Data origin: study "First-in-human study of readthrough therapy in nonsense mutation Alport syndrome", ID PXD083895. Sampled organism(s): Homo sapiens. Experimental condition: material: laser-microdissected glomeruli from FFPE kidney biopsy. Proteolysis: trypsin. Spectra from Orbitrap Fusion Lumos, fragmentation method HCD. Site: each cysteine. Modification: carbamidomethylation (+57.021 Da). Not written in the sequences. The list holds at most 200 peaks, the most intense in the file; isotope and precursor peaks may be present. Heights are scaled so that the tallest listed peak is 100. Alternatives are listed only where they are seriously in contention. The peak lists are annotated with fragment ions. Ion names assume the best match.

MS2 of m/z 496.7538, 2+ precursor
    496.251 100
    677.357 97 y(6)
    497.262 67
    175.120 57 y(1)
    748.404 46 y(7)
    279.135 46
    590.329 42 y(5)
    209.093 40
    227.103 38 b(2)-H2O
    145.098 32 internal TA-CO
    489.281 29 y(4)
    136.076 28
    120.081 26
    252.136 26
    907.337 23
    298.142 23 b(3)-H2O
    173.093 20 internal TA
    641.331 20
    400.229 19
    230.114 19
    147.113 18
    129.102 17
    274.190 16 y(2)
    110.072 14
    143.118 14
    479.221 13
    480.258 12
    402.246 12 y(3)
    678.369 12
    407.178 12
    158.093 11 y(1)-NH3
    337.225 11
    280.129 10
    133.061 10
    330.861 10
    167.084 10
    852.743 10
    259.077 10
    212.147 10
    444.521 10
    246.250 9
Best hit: (ac)-TTASTSQVR [99%]
Modifications: acetylation on the N-terminus | Formula: C39H69N13O17 | Intensity explained: 40% | Bond coverage: 7 of 8 | Protein's organism: Homo sapiens